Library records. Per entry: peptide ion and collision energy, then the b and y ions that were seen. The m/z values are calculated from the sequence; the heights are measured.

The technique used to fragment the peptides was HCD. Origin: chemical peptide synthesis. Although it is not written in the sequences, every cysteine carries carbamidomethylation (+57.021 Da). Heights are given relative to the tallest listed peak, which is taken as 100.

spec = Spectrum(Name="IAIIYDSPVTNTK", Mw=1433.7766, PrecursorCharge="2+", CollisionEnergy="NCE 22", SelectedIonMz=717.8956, m_z=np.array([147.113, 185.128, 248.160, 298.213, 330.190, 362.203, 411.297, 463.251, 512.751, 562.320, 569.293, 574.360, 625.835, 659.372, 661.354, 689.387, 746.404, 776.419, 861.431, 873.472, 972.540, 1024.495, 1073.588, 1137.579, 1187.631, 1250.663, 1288.678, 1321.700]), I=np.array([2, 37, 4, 85, 1, 5, 32, 10, 4, 1, 8, 11, 24, 19, 3, 7, 24, 4, 45, 1, 2, 100, 1, 47, 1, 10, 1, 3]), annotation=["y1+", "b2+", "y2+", "b3+", "y6++", "y3+", "b4+", "y4+", "y9++", "y5+", "y10++", "b5+", "y11++", "y6+", "y12++", "b6+", "y7+", "b7+", "y8+", "b8+", "b9+", "y9+", "b10+", "y10+", "b11+", "y11+", "b12+", "y12+"])

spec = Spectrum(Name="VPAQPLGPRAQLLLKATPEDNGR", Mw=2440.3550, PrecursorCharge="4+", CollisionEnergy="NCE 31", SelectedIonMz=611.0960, m_z=np.array([175.119, 197.128, 232.140, 268.166, 344.156, 346.183, 394.680, 396.224, 430.199, 458.772, 461.210, 493.277, 494.246, 528.331, 550.788, 552.010, 558.320, 585.693, 590.253, 593.667, 606.361, 607.330, 612.674, 614.862, 650.369, 661.058, 663.382, 663.872, 671.404, 682.720, 687.306, 699.400, 725.406, 727.946, 749.085, 781.436, 788.353, 791.993, 827.512, 859.390, 878.036, 918.508, 975.050, 987.485, 1023.576, 1100.569]), I=np.array([4, 30, 2, 14, 73, 33, 14, 24, 1, 1, 11, 1, 21, 1, 7, 3, 4, 6, 8, 3, 1, 8, 8, 9, 4, 1, 1, 1, 11, 100, 81, 1, 21, 5, 47, 34, 21, 1, 2, 29, 2, 2, 1, 8, 14, 3]), annotation=["y1+", "b2+", "y2+", "b3+", "y6++", "y3+", "y7++", "b4+", "y8++", "b9++", "y4+", "b5+", "y9++", "b15+++", "y10++", "b16+++", "b11++", "b17+++", "y5+", "y16+++", "b6+", "y11++", "y17+++", "b12++", "y18+++", "b19+++", "b7+", "y12++", "b13++", "y19+++", "y6+", "b20+++", "y20+++", "b14++", "y21+++", "y22+++", "y7+", "b15++", "b16++", "y8+", "b17++", "y17++", "y18++", "y9+", "y19++", "y10+"])

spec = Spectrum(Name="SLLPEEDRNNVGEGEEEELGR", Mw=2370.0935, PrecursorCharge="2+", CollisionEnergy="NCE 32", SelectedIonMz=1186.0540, m_z=np.array([175.119, 201.123, 232.140, 314.207, 345.224, 474.267, 603.310, 732.352, 794.372, 851.885, 861.395, 916.406, 918.416, 940.473, 949.424, 1013.945, 1029.454, 1047.459, 1054.516, 1085.996, 1104.480, 1142.538, 1168.559, 1203.549, 1267.628, 1317.592, 1324.649, 1431.635, 1453.692, 1639.756, 1768.798, 1897.841]), I=np.array([15, 19, 7, 5, 25, 20, 17, 21, 100, 32, 3, 24, 38, 4, 2, 2, 23, 5, 3, 5, 20, 2, 9, 9, 5, 5, 3, 8, 16, 5, 5, 6]), annotation=["y1+", "b2+", "y2+", "b3+", "y3+", "y4+", "y5+", "y6+", "y14++", "y15++", "y7+", "y16++", "y8+", "b8+", "b17++", "b18++", "y18++", "y9+", "b9+", "y19++", "y10+", "y20++", "b10+", "y11+", "b11+", "y12+", "b12+", "y13+", "b13+", "b15+", "b16+", "b17+"])